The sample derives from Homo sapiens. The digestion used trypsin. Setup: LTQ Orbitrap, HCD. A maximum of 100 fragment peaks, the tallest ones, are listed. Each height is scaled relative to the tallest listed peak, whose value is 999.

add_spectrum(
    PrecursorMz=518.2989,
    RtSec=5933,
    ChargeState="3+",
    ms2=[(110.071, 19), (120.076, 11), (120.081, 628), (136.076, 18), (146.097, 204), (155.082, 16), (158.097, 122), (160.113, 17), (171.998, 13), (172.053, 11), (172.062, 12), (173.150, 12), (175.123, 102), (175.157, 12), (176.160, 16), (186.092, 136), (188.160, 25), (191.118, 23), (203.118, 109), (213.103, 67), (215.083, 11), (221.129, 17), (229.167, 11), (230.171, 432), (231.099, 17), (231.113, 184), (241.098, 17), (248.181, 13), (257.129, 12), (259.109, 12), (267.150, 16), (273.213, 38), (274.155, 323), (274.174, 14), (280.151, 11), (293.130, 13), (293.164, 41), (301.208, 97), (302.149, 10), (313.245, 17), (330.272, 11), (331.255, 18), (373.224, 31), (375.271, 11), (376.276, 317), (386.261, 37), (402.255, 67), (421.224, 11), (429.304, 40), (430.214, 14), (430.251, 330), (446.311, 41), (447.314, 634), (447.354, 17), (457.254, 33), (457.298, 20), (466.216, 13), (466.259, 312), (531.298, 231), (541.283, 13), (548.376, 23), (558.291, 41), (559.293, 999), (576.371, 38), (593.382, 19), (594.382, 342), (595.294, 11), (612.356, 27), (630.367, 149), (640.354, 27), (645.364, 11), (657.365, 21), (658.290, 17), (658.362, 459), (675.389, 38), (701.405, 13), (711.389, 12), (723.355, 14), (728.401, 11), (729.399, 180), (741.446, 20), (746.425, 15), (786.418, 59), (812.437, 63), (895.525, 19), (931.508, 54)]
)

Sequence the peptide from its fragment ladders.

Taking the precursor at m/z 518.2989 with its charge of 3+, we get a neutral mass of 1551.875 Da.

y ions read from the C-terminal end; the starting point is water plus a proton (19.018):
y1 376.276: +357.258 = K(+229.16)
y2 447.314: +71.038 = A
y3 594.382: +147.068 = F
y4 741.446: +147.064 = F
y6 895.525: +154.079 = a gap that fits G + P (order open)
Gap between the last y ion and the whole peptide (MH+): 657.36 = unidentified residues

b fragments, read from the N-terminus, starting with one proton (1.007):
b1 301.208: +300.201 = A with the terminal +229.16
b2 430.251: +129.043 = E
b3 559.293: +129.042 = E
b4 658.362: +99.069 = V
b5 729.399: +71.037 = A
b6 812.437: +83.038 = T(-18.01)

The peptide comes out as [+229.1629]-AEEVAT[-18.0106]FFAK[+229.1629], calculated mass 1551.870 Da.

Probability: 90%
Interpreted peaks:
  559.293 b3
  447.314 y2
  120.081 F immonium
  658.362 b4
  230.171 intact tag
  594.382 y3
  430.251 b2
  376.276 y1
  531.298 a3
  231.113 internal T[-18.0106]F
  729.399 b5
  630.367 a4
  203.118 internal T[-18.0106]F-CO
  301.208 b1
  402.255 a2
  213.103 internal T[-18.0106]F-H2O
  812.437 b6
  429.304 y2-H2O
  576.371 y3-H2O
  273.213 a1
  640.354 b4-H2O
  741.446 y4
  895.525 y6
  155.082 internal AT[-18.0106]
  541.283 b3-H2O
  701.405 a5
  711.389 b5-H2O
  302.149 internal AT[-18.0106]F